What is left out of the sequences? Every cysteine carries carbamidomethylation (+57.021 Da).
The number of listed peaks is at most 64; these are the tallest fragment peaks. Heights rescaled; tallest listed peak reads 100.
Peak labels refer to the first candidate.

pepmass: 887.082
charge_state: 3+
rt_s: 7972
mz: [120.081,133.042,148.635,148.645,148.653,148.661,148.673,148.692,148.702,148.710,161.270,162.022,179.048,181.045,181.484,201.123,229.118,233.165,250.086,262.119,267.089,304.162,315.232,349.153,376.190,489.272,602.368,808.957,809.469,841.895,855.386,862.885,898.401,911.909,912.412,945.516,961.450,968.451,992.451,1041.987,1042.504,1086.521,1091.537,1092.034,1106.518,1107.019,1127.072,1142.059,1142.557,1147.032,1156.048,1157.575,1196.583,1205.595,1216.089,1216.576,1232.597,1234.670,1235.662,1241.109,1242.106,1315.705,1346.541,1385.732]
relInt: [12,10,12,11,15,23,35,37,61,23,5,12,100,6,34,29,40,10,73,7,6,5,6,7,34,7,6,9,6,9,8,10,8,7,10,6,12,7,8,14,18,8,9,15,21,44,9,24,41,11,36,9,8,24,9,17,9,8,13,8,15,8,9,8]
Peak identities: 179.05 -> y1; 250.09 -> y2; 349.15 -> y3; 912.41 -> y17^2; 1216.09 -> y22^2; 229.12 -> b2; 376.19 -> b3; 489.27 -> b4; 1385.73 -> b12; 1106.52 -> b20^2; 1156.05 -> b21^2; 1205.60 -> b22^2; 1241.11 -> b23^2; 1147.03 -> b21-H2O^2; 1196.58 -> b22-H2O^2; 201.12 -> a2; 120.08 -> F immonium; 133.04 -> C(cam) immonium; 1107.02 -> b20^2 iso1
ID: VEFILSFIDHIAGDEDHTDGVVAC
Assignment confidence: 90%
Chemical formula: C117H175N29O40S; Monoisotopic mass: 2658.2272 Da; Matched intensity: 44%; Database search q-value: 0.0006; Protein's organism: Homo sapiens; Observed mass: 2658.224 Da; Termini: one end was not made by the enzyme; Stretches of unproven order: V1-E2, L5-F7, I8-A12, G13-G20

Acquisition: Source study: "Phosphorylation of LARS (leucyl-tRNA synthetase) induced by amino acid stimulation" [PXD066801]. Taxonomy: Homo sapiens. Conditions of this sample: strain: HEK293T; material: cells; genotype: overexpression of FLAG-tagged LARS; extract: anti-FLAG affinity purification, in-gel digest of LARS band. Digested with trypsin. Spectra were acquired on Orbitrap Eclipse.